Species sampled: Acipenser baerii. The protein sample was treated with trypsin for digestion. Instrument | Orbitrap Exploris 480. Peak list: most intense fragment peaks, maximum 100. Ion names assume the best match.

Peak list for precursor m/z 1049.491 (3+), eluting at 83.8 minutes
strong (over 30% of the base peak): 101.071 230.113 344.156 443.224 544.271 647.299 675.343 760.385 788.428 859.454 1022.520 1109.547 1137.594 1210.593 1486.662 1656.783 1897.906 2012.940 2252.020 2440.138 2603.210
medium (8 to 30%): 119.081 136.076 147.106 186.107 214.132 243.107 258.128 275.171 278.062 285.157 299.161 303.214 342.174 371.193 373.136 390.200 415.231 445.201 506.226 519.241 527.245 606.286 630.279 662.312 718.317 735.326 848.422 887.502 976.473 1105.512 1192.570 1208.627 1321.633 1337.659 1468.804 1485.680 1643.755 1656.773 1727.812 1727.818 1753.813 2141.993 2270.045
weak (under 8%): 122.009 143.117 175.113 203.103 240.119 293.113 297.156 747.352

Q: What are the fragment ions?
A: y2 303.214, y5 675.343, y6 788.428, y7 887.502, y9 1137.594, y10 1208.627, y11 1337.659, y12 1486.662, y14 1656.773, y15 1727.812, y17 1897.906, y18 2012.940, y19 2141.993, y20 2270.045, y22 2440.138, y23 2603.210, b2 203.103, b4 445.201, b5 544.271, y12-NH3++ 735.326, y20-H2O 2252.020, b5-NH3 527.245, internal-TQ 230.113, internal-QN 243.107, internal-QNV 342.174, internal-TQN 344.156, internal-LQE 371.193, internal-QEN[Deamidated] 373.136, internal-TQNV 443.224, immonium Q 101.071, immonium Y 136.076

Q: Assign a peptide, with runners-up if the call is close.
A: TTQNVYGLQEN[Deamidated]GIAGIC[Methylthio]EASYVIQEDRK
Estimated confidence: 0.95
Not ruled out: none

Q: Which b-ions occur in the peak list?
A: b2, b4 and b5.

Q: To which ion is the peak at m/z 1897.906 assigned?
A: m/z 1897.906 corresponds to y17, i.e. the last 17 residues (GIAGICEASYVIQEDRK), charge 1+.

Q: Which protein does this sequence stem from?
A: Vitellogenin (E1AW13), residues 131 to 158.